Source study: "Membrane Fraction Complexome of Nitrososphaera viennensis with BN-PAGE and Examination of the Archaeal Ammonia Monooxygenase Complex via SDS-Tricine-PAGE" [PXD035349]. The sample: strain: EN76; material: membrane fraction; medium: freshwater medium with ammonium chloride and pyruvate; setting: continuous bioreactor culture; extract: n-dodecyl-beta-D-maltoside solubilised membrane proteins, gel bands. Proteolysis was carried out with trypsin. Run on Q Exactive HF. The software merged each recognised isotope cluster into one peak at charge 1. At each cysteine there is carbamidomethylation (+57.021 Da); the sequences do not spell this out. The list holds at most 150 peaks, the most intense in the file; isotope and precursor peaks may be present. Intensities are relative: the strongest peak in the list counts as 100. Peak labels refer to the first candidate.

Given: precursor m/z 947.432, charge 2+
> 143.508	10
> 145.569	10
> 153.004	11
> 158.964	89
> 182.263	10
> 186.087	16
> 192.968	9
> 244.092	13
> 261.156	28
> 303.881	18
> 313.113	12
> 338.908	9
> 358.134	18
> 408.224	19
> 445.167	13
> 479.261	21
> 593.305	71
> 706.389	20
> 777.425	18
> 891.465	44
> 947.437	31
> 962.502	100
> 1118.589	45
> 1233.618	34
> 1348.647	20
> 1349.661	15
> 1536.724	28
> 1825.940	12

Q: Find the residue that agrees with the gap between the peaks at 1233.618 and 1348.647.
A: Gap 115.029: aspartate (D), residue mass 115.027.

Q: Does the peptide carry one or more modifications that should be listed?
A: Yes, report deamidation on N8.

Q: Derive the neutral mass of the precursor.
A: Taking the proton mass 1.00728 off the m/z and then multiplying by 2 gives 1892.849 Da.

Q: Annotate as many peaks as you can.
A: 261.156 [y2 +NK] | 408.224 [y3 +F] | 479.261 [y4 +A] | 593.305 [y5 +N] | 706.389 [y6 +I] | 777.425 [y7 +A] | 891.465 [y8 +N] | 962.502 [y9 +A] | 1118.589 [y11 +GV] | 1233.618 [y12 +N(deam)] | 1348.647 [y13 +D] | 1536.724 [y15 +ST] | 244.092 [b3 +GDA] | 358.134 [b4 +N] | 445.167 [b5 +S] | 186.087 [internal AN] | 1349.661 [y13 M+1]

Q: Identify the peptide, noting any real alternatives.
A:
1) GDANSTDN(deam)GVANAINAFNK - 0.99

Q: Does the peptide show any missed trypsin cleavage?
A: No site was missed.